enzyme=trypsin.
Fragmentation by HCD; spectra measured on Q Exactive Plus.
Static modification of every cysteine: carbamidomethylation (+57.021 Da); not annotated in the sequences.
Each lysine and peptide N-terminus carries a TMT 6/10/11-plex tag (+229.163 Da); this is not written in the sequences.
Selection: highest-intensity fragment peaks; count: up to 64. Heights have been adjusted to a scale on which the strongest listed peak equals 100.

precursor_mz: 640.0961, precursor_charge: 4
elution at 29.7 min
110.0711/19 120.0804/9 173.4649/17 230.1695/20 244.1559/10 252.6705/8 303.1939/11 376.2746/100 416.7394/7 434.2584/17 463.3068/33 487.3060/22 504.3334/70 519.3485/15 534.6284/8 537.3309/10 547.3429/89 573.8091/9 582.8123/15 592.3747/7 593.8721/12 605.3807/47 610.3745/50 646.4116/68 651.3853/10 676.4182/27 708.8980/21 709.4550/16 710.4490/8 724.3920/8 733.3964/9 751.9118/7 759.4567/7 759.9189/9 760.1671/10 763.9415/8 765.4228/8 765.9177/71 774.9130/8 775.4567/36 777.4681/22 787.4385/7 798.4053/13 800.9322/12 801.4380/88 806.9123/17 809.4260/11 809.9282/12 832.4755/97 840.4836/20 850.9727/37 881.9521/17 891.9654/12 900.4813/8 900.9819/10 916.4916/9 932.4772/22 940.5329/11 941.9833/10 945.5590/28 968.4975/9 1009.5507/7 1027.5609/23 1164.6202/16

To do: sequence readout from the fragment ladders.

At charge 4+, a precursor m/z of 640.0961 gives a neutral mass of 2556.355 Da.

y series (read from the C-terminus; start 19.018, water plus a proton):
y1 376.2746: +357.2568 = K(+229.16)
y2 504.3334: +128.0588 = Q
y3 605.3807: +101.0473 = T
y4 676.4182: +71.0375 = A
y5 777.4681: +101.0499 = T
y6 940.5329: +163.0648 = Y
y7 1027.5609: +87.0280 = S
y8 1164.6202: +137.0593 = H
From the final y ion to the full peptide (MH+): 1392.74 = residues not identified by this step

b-ion series, N-terminus onward, starting at 1.007 (a proton):
b2 434.2584: +433.2511 = a gap that fits F + G, after taking off the terminal +229.16 (order open)
b3 547.3429: +113.0845 = L/I
b4 646.4116: +99.0687 = V
b5 775.4567: +129.0451 = E
b6 832.4755: +57.0188 = G
b7 945.5590: +113.0835 = L/I

From b 945.5590, y 1164.6202 and the neutral mass: 448.19 = residues not identified by this step

Reading, N- to C-terminus: [433.2511 Da]LVEGL[448.19 Da]HSYTATQK (unresolved stretches are given as masses). L is written for L/I.

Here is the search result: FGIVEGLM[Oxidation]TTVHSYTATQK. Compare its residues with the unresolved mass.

433.2511 Da is [TMT6plex]-FG, whose residues add up to 433.253.
448.19 Da is M[Oxidation]TTV, whose residues add up to 448.199.
Calculated mass 2556.366 Da; observed 2556.355 Da.

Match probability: 0.99
Labelled peaks: 110.07 = H immonium, 120.08 = F immonium, 230.17 = tag ion, 244.16 = y2-17^2+, 252.67 = y2^2+, 303.19 = y3^2+, 376.27 = y1, 434.26 = b2, 487.31 = y2-17, 504.33 = y2, 519.35 = a3, 547.34 = b3, 573.81 = y8-18^2+, 582.81 = y8^2+, 605.38 = y3, 646.41 = b4, 676.42 = y4, 724.39 = y11-18^2+, 733.40 = y11^2+, 759.46 = y5-18, 765.92 = b12^2+, 774.91 = y12-64^2+, 775.46 = b5, 777.47 = y5, 798.41 = y12-17^2+, 806.91 = y12^2+, 809.43 = b13^2+, 809.93 = b13^2+ 13C, 832.48 = b6, 881.95 = b14-18^2+, 891.97 = y14^2+, 932.48 = b15-18^2+, 940.53 = y6, 945.56 = b7, 1009.55 = y7-18, 1027.56 = y7, 1164.62 = y8